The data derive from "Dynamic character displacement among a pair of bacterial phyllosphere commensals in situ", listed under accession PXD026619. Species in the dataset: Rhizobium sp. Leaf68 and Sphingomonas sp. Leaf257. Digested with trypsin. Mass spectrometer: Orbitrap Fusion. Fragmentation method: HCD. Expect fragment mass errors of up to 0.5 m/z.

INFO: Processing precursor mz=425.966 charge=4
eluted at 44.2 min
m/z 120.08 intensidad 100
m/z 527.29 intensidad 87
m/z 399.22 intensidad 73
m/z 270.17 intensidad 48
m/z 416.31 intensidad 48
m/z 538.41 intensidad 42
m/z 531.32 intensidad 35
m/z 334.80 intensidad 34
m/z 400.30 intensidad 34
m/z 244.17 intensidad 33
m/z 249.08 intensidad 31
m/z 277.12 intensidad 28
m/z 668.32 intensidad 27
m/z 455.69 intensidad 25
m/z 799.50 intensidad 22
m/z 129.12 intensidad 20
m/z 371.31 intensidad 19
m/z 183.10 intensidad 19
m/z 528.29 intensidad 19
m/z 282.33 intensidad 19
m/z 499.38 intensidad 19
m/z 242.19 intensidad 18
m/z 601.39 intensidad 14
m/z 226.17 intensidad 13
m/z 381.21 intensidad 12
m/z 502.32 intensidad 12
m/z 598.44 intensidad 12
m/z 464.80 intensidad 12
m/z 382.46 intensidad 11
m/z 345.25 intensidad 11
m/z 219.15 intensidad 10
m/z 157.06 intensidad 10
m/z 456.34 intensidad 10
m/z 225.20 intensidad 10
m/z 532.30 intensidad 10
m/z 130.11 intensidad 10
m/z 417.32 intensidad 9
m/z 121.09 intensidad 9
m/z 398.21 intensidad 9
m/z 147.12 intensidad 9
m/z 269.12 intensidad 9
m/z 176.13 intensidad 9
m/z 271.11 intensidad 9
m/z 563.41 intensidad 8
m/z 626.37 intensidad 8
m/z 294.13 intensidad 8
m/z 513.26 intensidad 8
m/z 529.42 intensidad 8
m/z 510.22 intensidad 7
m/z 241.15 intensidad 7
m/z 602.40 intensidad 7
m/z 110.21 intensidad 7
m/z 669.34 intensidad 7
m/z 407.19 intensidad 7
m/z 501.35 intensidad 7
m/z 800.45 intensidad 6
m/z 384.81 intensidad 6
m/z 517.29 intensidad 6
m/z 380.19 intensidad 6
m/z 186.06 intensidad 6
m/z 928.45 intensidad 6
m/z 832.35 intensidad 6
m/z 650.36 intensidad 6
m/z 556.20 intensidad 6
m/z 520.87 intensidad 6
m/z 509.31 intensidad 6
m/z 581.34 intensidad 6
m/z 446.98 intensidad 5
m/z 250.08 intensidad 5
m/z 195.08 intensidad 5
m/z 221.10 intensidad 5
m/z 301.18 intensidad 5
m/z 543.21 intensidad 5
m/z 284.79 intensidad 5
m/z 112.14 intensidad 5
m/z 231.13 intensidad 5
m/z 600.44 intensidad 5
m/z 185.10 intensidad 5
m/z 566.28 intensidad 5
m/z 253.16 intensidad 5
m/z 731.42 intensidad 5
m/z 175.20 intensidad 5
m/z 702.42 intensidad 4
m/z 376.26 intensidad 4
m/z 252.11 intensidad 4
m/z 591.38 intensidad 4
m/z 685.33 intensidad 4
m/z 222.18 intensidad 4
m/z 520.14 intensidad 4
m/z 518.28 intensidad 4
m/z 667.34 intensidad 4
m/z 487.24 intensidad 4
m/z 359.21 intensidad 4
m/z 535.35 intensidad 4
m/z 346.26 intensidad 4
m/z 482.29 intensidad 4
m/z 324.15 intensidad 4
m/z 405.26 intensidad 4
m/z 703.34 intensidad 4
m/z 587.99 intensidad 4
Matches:
1) RLEQVFEMHGETPK [firm]
Modifications: none
Elemental formula: C74H117N21O23S
Intensity explained: 55%
Backbone bonds with an ion: 11 of 13
Measured neutral mass: 1699.835 Da
Fragment assignments: 120.08 is imm. F, 129.12 is a1 or y1-18, 147.12 is y1, 226.17 is y2-18, 242.19 is a2, 244.17 is y2, 253.16 is b2-17, 270.17 is b2, 334.80 is y6^2+, 345.25 is y3, 371.31 is a3, 381.21 is b3-18, 399.22 is b3, 455.69 is y8-18^2+, 464.80 is y8^2+, 509.31 is b4-18, 513.26 is y5-18, 517.29 is b8^2+, 527.29 is b4, 528.29 is b4 M+1, 531.32 is y5, 532.30 is y5 M+1, 538.41 is y9^2+, 626.37 is b5, 650.36 is y6-18, 668.32 is y6, 669.34 is y6 M+1, 799.50 is y7, 800.45 is y7 M+1, 928.45 is y8